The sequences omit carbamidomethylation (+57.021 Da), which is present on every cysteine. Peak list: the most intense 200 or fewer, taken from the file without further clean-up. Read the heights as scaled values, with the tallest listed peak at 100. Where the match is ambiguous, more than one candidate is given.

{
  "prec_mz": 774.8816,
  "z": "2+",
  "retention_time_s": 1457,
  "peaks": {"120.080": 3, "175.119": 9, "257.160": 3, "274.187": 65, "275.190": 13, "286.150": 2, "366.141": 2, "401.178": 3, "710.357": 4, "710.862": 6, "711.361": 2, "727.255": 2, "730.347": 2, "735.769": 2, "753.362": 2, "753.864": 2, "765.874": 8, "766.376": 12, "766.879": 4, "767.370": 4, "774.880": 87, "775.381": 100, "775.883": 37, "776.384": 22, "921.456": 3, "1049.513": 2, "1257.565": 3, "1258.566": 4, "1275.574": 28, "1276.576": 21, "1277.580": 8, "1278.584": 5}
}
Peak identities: y1 175.119 | y2 274.187 | y7 921.456 | y8 1049.513 | y11++ 710.357 | b2 286.150 | b3 401.178 | b10 1275.574 | y2-NH3 257.160 | b10-H2O 1257.565 | parent-H2O++ 765.874 | parent++ 774.880 | Imm-F 120.080 | y2 M+1 275.190 | y11++ M+1 710.862 | y11++ M+2 711.361 | parent-H2O++ M+1 766.376 | parent-H2O++ M+2 766.879 | parent++ M+1 775.381 | parent++ M+2 775.883 | parent++ M+3 776.384 | b10-H2O M+1 1258.566 | b10 M+1 1276.576 | b10 M+2 1277.580 | b10 M+3 1278.584
First choice: ERDVQAQWFDVR, 99%
Elemental formula: C68H101N21O21; Precursor mass error: +0.4 ppm; Explained intensity: 96%; Bonds covered: 7 of 11; Precursor neutral mass: 1547.749 Da; Residues whose order the peaks leave open: A6-D10

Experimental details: Conditions of this sample: material: biological traces on historical clothing; extract: SDS-PAGE single band, trypsin digest. Protease: trypsin. Data were collected on Orbitrap Astral.